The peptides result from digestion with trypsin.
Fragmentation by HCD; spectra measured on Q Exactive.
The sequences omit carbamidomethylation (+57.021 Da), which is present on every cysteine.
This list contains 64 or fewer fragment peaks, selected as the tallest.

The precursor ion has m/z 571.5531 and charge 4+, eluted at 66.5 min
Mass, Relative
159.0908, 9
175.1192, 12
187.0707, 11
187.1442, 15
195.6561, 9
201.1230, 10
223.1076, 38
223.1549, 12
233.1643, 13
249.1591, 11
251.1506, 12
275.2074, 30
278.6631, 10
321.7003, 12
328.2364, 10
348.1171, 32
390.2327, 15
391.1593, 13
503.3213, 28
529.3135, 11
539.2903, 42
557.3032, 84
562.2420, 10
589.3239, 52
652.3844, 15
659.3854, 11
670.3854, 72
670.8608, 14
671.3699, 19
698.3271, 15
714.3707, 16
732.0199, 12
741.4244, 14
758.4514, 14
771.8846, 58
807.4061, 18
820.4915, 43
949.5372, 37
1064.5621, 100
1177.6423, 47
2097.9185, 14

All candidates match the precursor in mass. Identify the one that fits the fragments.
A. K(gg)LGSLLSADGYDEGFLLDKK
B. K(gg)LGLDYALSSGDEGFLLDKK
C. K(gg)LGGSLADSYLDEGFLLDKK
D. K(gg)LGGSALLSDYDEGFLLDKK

Answer C: K(gg)LGGSLADSYLDEGFLLDKK. For the b and y ions, the match counts are 6 for A, 6 for B, 15 for C and 9 for D.

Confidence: confident
Fragment matches: y9 1064.5621, b5 557.3032, b6 670.3854, y13²⁺ 771.8846, y10²⁺ 589.3239, y10 1177.6423, y7 820.4915, b5-H2O 539.2903, y8 949.5372, y2 275.2074, y4 503.3213, y14²⁺ 807.4061, y12²⁺ 714.3707, y3 390.2327, b6-H2O 652.3844, y11²⁺ 670.8608, b7 741.4244, int. AD 187.0707, a2 328.2364, int. SL 201.1230